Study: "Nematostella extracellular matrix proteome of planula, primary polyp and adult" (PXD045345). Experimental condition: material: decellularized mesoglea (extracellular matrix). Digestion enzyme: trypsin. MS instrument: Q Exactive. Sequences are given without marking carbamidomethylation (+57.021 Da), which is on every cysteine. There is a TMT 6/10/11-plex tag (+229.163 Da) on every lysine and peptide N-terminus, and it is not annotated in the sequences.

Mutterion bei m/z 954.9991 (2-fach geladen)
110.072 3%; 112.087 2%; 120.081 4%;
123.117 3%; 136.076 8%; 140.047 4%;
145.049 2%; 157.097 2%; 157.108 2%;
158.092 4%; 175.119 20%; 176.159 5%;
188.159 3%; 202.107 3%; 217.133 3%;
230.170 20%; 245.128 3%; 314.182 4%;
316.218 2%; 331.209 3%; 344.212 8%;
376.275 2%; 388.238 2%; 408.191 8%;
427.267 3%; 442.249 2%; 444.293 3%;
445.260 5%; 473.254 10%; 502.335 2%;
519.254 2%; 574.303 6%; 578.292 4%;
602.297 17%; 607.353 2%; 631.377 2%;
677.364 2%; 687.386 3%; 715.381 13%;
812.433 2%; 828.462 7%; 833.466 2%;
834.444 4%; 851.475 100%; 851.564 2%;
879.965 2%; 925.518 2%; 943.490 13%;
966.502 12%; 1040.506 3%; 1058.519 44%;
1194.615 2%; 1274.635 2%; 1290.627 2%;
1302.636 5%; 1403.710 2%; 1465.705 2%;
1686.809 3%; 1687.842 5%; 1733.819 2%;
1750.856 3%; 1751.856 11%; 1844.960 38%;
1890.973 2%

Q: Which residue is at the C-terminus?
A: Arginine, R.

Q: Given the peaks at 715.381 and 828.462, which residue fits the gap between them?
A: A difference of 113.081 is observed; it matches leucine or isoleucine (L/I), residue mass 113.084.

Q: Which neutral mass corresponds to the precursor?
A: 1907.984 Da, the result of (m/z minus 1.00728) times 2.

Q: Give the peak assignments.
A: y1 +R (175.119), y3 +GV (331.209), y4 +I (444.293), y5 +Y (607.353), y7 +PF (851.475), y8 +D (966.502), y10 +LD (1194.615), b1 +N (344.212), b2 +E (473.254), b3 +E (602.297), b4 +L (715.381), b5 +L (828.462), b6 +D (943.490), b7 +D (1058.519), b9 +PF (1302.636), b10 +Y (1465.705), y1-H2O (157.108), y1-NH3 (158.092), y3-NH3 (314.182), y4-NH3 (427.267), y7-NH3 (834.444), b7-H2O (1040.506), a1 (316.218), a2 (445.260), a3 (574.303), a4 (687.386), a9 (1274.635), int(GV) (157.097), int(PF-CO) (217.133), int(PF) (245.128), int(PFY) (408.191), int(PFYIG) (578.292), int(PFYIGV) (677.364), immonium R-NH3 (112.087), immonium F (120.081), immonium Y (136.076), cleaved tag (230.170)

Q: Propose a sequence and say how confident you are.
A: NEELLDDPFYIGVR
ID confidence: 99%

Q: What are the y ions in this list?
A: y1, y3, y4, y5, y7, y8 and y10.

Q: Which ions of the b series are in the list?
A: b1, b2, b3, b4, b5, b6, b7, b9 and b10.